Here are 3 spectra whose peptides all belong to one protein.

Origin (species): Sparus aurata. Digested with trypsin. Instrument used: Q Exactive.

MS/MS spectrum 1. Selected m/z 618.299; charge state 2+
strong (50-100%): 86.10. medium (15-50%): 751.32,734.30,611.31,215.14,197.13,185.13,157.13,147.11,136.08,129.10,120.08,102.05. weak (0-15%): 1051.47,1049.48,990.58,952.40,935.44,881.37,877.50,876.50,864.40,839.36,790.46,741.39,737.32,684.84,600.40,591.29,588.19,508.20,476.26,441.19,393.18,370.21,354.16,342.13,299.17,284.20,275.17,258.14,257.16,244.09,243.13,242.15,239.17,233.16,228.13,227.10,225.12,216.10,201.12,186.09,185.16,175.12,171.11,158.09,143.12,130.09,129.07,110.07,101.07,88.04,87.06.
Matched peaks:
86.10,imm L/I
88.04,imm D
102.05,imm E
120.08,imm F
129.10,y1-H2O
130.09,y1-NH3
143.12,internal AV-CO
147.11,y1
157.13,a2
171.11,internal AV
185.13,b2
227.10,internal PE
242.15,internal AVA
284.20,b3
342.13,internal PED
393.18,y3
441.19,y7^2+
508.20,y4
588.19,internal PEDMD
734.30,y6
881.37,y7
952.40,y8
1051.47,y9
Best candidate: IAVAFPEDMDK (prob. 90%)

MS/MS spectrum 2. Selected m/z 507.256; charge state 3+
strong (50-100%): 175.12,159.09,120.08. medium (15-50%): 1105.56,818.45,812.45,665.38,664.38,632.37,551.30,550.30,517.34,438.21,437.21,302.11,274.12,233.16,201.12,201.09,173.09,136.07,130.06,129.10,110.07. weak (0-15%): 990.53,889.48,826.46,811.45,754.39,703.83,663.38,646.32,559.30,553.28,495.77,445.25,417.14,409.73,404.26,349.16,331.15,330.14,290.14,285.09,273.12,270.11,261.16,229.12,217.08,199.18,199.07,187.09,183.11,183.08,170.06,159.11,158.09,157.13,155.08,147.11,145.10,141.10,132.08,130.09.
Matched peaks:
158.09,y1-NH3
159.09,imm W
175.12,y1
201.12,a2
229.12,b2
404.26,y3
409.73,y6^2+
417.14,internal DWD
445.25,y7^2+
495.77,y8^2+
517.34,y4
553.28,y9^2+
632.37,y5
646.32,y10^2+
703.83,y11^2+
818.45,y6
889.48,y7
990.53,y8
1105.56,y9
Best candidate: LDWDTAWDLTKR (prob. 99%)

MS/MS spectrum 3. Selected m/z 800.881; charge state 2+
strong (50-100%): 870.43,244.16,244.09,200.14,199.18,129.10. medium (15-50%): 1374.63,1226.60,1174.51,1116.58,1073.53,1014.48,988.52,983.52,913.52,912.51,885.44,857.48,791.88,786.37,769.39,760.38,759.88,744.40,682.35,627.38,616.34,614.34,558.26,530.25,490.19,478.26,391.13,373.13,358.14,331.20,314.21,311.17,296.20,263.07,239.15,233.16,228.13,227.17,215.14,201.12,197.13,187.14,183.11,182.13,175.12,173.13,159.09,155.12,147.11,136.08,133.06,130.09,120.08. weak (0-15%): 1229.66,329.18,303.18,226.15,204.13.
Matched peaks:
120.08,imm F
129.10,y1-H2O
130.09,y1-NH3
147.11,y1
200.14,a2
226.15,y2-H2O
228.13,b2
244.16,y2
311.17,b3-CH4SO
331.20,y3
358.14,b3-NH3
391.13,internal M(ox)DQ
478.26,y4
490.19,b4
682.35,y6
769.39,y7
791.88,precursor-H2O^2+
870.43,y8
983.52,y9
1226.60,y11
Best candidate: QVM(ox)DQITSGFFSPK (prob. 90%)

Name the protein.
Alpha-1,4 glucan phosphorylase (PYGL, A0A671WE08).

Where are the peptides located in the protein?
LDWDTAWDLTKR (358-369), IAVAFPEDMDK (413-423), QVMDQITSGFFSPK (739-752).

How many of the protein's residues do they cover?
The coverage comes to 37 of 944 residues, or 4%.